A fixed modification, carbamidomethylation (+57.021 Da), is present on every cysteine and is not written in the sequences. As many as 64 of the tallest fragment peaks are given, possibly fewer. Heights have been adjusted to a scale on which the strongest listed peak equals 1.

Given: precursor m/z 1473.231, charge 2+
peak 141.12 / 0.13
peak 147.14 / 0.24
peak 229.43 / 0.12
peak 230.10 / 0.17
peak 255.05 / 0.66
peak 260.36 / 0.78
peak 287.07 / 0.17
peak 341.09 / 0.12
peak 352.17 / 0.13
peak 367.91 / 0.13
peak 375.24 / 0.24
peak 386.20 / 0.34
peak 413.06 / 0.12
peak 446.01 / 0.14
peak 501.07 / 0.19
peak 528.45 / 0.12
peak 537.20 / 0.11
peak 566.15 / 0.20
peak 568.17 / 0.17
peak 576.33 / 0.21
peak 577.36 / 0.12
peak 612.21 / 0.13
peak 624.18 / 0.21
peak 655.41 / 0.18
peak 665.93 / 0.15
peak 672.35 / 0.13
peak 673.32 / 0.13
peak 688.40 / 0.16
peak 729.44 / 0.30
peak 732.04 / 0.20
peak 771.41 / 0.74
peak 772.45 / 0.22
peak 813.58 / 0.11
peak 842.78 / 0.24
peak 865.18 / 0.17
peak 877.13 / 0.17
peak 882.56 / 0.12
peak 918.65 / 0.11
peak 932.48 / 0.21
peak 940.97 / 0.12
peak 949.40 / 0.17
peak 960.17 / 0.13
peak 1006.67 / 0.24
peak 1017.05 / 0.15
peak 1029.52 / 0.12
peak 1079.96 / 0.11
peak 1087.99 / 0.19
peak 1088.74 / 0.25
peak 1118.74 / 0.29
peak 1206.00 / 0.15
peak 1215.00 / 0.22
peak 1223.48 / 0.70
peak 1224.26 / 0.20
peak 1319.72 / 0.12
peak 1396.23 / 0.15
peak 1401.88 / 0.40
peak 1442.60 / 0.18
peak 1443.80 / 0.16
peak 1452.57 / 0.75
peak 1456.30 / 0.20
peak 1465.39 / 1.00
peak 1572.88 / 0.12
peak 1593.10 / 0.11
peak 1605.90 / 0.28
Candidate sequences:
#1 [Carbamyl]-TQLDGNVAALNAETGETVWKVENSDIK - 0.90
Modified residues: carbamylation on the N-terminus
Formula: C125H201N35O47
Calculated mass: 2944.4414 Da
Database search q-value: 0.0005
Fragment annotation:
147.14 y1
255.05 b2-H2O
260.36 y2
375.24 y3
386.20 b3
576.33 y5
655.41 b6-NH3
672.35 b6
688.40 y6-NH3
771.41 b7
772.45 b7 iso1
932.48 y8
1017.05 y18 2+
1087.99 y20 2+
1118.74 y9
1223.48 y23 2+
1605.90 y14

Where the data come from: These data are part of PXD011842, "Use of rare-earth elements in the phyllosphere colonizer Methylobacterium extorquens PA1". Sample origin: Methylorubrum extorquens PA1. Proteins were digested with trypsin. The peptide ions were fragmented by HCD; the mass spectrometer was Orbitrap Fusion. Expect fragment mass errors of up to 0.5 m/z.